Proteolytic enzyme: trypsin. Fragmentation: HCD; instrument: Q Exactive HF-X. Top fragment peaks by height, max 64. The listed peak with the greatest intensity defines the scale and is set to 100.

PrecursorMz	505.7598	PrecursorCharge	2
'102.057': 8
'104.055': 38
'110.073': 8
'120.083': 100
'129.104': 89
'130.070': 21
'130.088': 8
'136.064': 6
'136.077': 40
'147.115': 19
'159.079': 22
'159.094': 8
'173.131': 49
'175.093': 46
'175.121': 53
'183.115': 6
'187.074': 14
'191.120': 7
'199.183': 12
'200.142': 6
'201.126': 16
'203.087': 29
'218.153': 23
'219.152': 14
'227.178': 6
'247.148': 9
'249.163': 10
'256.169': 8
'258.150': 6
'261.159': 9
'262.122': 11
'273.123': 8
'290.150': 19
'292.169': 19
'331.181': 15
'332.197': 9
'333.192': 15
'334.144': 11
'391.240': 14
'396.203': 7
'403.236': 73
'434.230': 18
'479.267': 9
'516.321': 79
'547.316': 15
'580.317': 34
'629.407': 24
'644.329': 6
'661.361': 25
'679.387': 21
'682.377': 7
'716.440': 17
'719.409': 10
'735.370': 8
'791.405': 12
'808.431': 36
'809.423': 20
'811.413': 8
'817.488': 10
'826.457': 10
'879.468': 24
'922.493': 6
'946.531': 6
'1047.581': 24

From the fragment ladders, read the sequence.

With m/z 505.7598 and charge 2+, the precursor has a neutral mass of 1009.505 Da.

The y ions, taken from the C-terminus, build up from water plus a proton (19.018):
y1 147.115: +128.097 = K
y2 218.153: +71.038 = A
y4 434.230: +216.077 = a gap that fits C + L/I, or D + T, or E + S (order open)
y5 547.316: +113.086 = L/I
y6 661.361: +114.045 = N
y7 808.431: +147.070 = F
y8 879.468: +71.037 = A
From the end of the y ladder to the whole peptide (MH+): 131.04 = M

From these steps alone: MAFNL(216.077 Da)AK. Leu and Ile weigh the same, so both are written L.

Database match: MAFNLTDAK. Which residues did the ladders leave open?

216.077 = TD (calculated 216.075)
Its calculated mass is 1009.490 Da, and the precursor gives 1009.505.

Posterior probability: 99%
Ions assigned: imm(F) at 120.083 | y1-H2O at 129.104 | a2 at 175.093 | imm(M) at 104.055 | y7 at 808.431 | b2 at 203.087 | y6 at 661.361 | y8 at 879.468 | y2 at 218.153 | y1 at 147.115 | y4 at 434.230 | y2-NH3 at 201.126 | y5 at 547.316 | y6 2+ at 331.181 | y7-NH3 at 791.405 | y1-NH3 at 130.088 | y7-NH3 2+ at 396.203 | y2-H2O at 200.142 | y6-NH3 at 644.329